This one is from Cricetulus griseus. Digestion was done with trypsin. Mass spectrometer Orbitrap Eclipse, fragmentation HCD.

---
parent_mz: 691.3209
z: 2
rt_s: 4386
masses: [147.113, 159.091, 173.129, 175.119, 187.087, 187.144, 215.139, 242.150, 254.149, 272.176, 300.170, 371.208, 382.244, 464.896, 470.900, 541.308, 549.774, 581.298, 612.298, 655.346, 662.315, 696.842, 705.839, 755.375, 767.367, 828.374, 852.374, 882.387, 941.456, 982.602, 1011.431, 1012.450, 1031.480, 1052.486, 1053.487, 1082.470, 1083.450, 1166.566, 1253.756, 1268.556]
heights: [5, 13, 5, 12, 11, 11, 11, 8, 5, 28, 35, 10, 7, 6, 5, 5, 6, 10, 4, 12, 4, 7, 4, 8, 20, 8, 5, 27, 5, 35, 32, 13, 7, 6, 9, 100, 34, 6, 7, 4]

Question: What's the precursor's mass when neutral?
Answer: It comes to 1380.627 Da, via (m/z − 1.00728) × 2.

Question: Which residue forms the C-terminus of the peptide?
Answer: R = arginine.

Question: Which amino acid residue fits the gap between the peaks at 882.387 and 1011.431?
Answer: That is a gap of 129.044, so it matches glutamate (E) (residue mass 129.043).

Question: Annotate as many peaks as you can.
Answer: 159.091 is imm(W), 175.119 is y1, 272.176 is a2, 300.170 is b2, 371.208 is b3, 581.298 is y5, 767.367 is y7, 882.387 is y8, 1011.431 is y9, 1082.470 is y10, 1268.556 is y11

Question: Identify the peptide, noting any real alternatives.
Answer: LWAEDGEFTSAR [0.99]